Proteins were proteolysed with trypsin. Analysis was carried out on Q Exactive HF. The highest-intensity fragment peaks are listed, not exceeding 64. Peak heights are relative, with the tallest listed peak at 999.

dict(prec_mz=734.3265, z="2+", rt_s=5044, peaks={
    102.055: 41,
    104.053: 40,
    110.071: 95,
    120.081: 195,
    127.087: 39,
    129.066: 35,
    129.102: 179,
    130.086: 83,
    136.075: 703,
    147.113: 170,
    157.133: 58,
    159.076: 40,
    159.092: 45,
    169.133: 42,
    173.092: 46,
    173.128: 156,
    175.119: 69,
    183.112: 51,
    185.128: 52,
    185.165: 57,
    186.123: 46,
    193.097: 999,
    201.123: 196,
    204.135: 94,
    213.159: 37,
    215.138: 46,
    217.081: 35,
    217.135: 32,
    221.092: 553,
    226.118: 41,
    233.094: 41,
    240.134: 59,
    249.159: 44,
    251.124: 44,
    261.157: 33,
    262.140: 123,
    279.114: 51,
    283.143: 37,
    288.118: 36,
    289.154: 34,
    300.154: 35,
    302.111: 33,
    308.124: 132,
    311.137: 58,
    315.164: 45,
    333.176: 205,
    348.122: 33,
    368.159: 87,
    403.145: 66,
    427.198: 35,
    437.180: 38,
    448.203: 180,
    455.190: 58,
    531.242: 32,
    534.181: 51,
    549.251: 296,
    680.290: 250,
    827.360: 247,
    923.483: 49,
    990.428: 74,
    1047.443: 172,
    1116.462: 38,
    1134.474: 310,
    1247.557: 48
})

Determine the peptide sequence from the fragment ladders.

Precursor record: m/z 734.3265 | charge 2+ | neutral mass 1466.638 Da.

y series read C-terminus first; origin at water plus a proton (19.018):
y1 147.113: +128.095 = K
y2 262.140: +115.027 = D
y3 333.176: +71.036 = A
y4 448.203: +115.027 = D
y5 549.251: +101.048 = T
y6 680.290: +131.039 = M
y7 827.360: +147.070 = F
y8 990.428: +163.068 = Y
y9 1047.443: +57.015 = G
y10 1134.474: +87.031 = S
y11 1247.557: +113.083 = L/I
Going from the last y ion to the whole peptide (MH+): 220.09 = a gap that fits G + Y (order open)

So far the sequence reads <220.09>LSGYFMTDADK, with masses in place of the unread parts. Read L as L or I.

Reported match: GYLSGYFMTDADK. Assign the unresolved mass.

Gap 220.09 -> GY (220.085)
Its calculated mass is 1466.639 Da, and the precursor gives 1466.638.

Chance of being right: 0.99
Marked peaks:
m/z 104.053: immonium M
m/z 120.081: immonium F
m/z 129.102: y1-H2O+
m/z 130.086: y1-NH3+
m/z 136.075: immonium Y
m/z 147.113: y1+
m/z 173.128: int. LS-CO
m/z 183.112: int. LS-H2O
m/z 193.097: a2+
m/z 201.123: int. LS
m/z 217.081: int. TD
m/z 221.092: b2+
m/z 233.094: int. MT
m/z 262.140: y2+
m/z 279.114: int. FM
m/z 283.143: int. YF-CO
m/z 288.118: int. TDA
m/z 308.124: int. SGY
m/z 311.137: int. YF
m/z 315.164: y3-H2O+
m/z 333.176: y3+
m/z 348.122: int. MTD
m/z 368.159: int. GYF
m/z 403.145: int. TDAD
m/z 448.203: y4+
m/z 455.190: int. SGYF
m/z 531.242: y5-H2O+
m/z 549.251: y5+
m/z 680.290: y6+
m/z 827.360: y7+
m/z 990.428: y8+
m/z 1047.443: y9+
m/z 1116.462: y10-H2O+
m/z 1134.474: y10+
m/z 1247.557: y11+